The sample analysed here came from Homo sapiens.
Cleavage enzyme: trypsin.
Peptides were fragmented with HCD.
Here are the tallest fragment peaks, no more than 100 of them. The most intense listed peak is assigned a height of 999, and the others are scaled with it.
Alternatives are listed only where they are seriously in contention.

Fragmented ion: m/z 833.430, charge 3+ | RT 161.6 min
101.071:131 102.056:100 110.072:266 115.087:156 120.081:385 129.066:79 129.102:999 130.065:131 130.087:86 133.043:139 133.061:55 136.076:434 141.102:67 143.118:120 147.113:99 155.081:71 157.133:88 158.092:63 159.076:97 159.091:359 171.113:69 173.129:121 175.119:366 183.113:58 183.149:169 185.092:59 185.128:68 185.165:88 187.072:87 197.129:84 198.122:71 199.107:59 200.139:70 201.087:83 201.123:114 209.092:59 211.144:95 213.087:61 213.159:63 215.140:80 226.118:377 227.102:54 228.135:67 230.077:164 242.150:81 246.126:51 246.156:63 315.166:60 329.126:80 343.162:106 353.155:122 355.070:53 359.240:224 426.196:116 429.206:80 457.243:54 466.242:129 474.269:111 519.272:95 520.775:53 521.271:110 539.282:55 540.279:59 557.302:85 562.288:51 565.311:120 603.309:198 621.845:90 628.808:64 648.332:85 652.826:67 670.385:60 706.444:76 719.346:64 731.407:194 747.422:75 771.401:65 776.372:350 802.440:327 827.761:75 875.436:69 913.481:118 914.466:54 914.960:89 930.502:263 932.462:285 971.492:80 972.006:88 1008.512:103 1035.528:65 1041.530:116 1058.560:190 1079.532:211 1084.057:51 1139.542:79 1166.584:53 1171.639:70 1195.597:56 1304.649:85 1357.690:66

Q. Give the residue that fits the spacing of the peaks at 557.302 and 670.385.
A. With a residue mass of 113.084, leucine or isoleucine (L/I) matches the gap of 113.083.

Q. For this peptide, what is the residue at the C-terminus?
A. Arginine, i.e. R.

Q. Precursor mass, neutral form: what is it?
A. 2497.268 Da, calculated as (m/z − 1.00728) × 3.

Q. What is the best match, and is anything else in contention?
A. DAKNKLNDLEDALQQAKEDLAR (99%)

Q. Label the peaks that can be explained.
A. 101.071 = immonium Q, 102.056 = immonium E, 158.092 = y1-17, 159.076 = a2, 175.119 = y1, 187.072 = b2, 246.156 = y2, 315.166 = b3, 343.162 = internal LND, 359.240 = y3, 429.206 = b4, 457.243 = y4-17, 474.269 = y4, 520.775 = y9-18^2, 521.271 = y9-17^2, 540.279 = b5-17, 557.302 = b5, 562.288 = b10-18^2, 603.309 = y5, 621.845 = y11^2, 628.808 = b11^2, 670.385 = b6, 731.407 = y6, 776.372 = b14-17^2, 802.440 = y7, 827.761 = prec-17^3, 875.436 = b16-18^2, 913.481 = y8-17, 914.960 = y16^2, 930.502 = y8, 971.492 = y17^2, 1035.528 = y18^2, 1041.530 = y9-17, 1058.560 = y9, 1084.057 = y19-17^2, 1171.639 = y10, 1357.690 = y12